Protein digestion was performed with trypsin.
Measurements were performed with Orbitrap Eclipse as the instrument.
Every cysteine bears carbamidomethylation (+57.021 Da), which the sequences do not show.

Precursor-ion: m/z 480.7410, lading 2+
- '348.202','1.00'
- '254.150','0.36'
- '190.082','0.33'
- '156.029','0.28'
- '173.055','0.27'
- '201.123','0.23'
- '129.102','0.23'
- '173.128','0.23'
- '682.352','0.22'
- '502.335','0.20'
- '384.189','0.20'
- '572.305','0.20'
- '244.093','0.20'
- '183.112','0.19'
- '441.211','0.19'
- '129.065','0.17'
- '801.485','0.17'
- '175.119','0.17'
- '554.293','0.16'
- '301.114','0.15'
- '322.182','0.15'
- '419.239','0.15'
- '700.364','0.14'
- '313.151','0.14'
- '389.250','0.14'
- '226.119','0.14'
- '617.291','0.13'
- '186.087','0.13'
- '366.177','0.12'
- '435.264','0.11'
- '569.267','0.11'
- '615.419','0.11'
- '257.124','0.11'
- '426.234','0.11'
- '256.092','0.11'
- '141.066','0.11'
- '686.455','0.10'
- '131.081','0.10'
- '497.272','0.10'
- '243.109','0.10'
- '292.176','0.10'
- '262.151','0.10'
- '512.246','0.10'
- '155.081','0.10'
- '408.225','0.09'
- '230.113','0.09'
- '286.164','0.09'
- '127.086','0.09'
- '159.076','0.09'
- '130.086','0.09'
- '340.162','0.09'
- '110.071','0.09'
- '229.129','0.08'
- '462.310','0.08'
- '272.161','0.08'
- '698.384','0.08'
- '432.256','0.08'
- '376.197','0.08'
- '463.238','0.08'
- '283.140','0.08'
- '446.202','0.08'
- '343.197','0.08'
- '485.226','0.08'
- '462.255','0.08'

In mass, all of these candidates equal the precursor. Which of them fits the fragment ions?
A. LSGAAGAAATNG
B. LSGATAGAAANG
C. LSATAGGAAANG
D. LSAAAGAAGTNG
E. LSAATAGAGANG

Option E. Matched ions (b and y): 2 for A, 3 for B, 4 for C, 4 for D and 7 for E.

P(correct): 99%
Fragment ions:
* 173.055 = y2-17
* 173.128 = a2
* 183.112 = b2-18
* 186.087 = int GAG
* 190.082 = y2
* 201.123 = b2
* 230.113 = int SAA
* 243.109 = y3-18
* 244.093 = y3-17
* 254.150 = b3-18
* 257.124 = int AGAG
* 272.161 = b3
* 301.114 = y4-17
* 343.197 = b4
* 426.234 = b5-18
* 446.202 = y6
* 497.272 = b6-18
* 554.293 = b7-18
* 572.305 = b7
* 682.352 = b9-18
* 700.364 = b9
Likely also present: GTDALIGGKK, charge 2, m/z 480.28; its peaks: b2 159.076, y4 389.250, y5 502.335, y6 615.419, y7 686.455, y8 801.485